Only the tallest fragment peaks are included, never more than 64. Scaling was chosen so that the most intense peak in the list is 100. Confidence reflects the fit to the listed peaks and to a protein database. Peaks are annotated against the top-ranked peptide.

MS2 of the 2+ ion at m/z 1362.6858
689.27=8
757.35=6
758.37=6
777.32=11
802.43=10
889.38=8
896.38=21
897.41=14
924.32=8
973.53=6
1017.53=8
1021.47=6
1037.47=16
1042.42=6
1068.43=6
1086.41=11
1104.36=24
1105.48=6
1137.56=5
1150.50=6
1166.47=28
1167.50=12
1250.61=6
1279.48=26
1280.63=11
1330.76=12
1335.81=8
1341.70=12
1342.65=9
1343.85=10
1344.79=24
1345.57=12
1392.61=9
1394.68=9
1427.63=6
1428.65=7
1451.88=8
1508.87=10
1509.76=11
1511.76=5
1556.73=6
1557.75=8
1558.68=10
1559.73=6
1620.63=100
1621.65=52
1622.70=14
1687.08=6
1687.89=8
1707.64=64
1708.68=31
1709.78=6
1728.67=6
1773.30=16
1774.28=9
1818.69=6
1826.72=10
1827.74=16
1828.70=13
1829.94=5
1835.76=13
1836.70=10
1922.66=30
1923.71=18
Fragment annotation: [(1620.63, "y13"), (1707.64, "y14"), (1621.65, "y13+i"), (1708.68, "y14+i"), (1922.66, "y16"), (1166.47, "y9"), (1279.48, "y10"), (1104.36, "b10"), (1923.71, "y16+i"), (1037.47, "y8"), (1835.76, "y15"), (1167.50, "y9+i"), (777.32, "y6"), (1280.63, "y10+i"), (1086.41, "b10-H2O"), (802.43, "b7"), (1558.68, "b14"), (1836.70, "y15+i"), (1392.61, "y11"), (689.27, "b6"), (924.32, "y7"), (1687.89, "b15"), (889.38, "b8"), (1017.53, "b9"), (1428.65, "b13-NH3"), (1559.73, "b14+i"), (1105.48, "b10+i"), (1818.69, "y15-NH3"), (1427.63, "b13-H2O")]
Potential peptides:
#1 FLDALELSQSPMLLELM[Oxidation]TEVLC[Carbamidomethyl]R	firm, 99%
Modified residues: oxidation on M17 and carbamidomethylation on C22
Calculated mass: 2723.3584 Da
Precursor error: -0.5 ppm
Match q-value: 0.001
Protein match: DNA-dependent protein kinase catalytic subunit (PRKDC, P78527)
Position in protein: 1746-1768
Organism: Homo sapiens

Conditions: The material is from Homo sapiens. The study searches for cellular proteins that bind the interferon-induced antiviral protein MX2 in human 293T cells. Tagged MX2, MX1, the MX2 R11-13A mutant, GFP or GFP fused to the MX2 amino-terminal domain, or empty vector were over-expressed in cells labelled by 3-plex SILAC, affinity purified, pooled and compared by binding protein ratios. Experimental condition: strain: 293T; material: cell lysate; extract: streptavidin affinity purification. Peptides were generated by digestion with trypsin. Instrument for these spectra: LTQ Orbitrap Velos. Fragment m/z values are accurate only to about 0.5.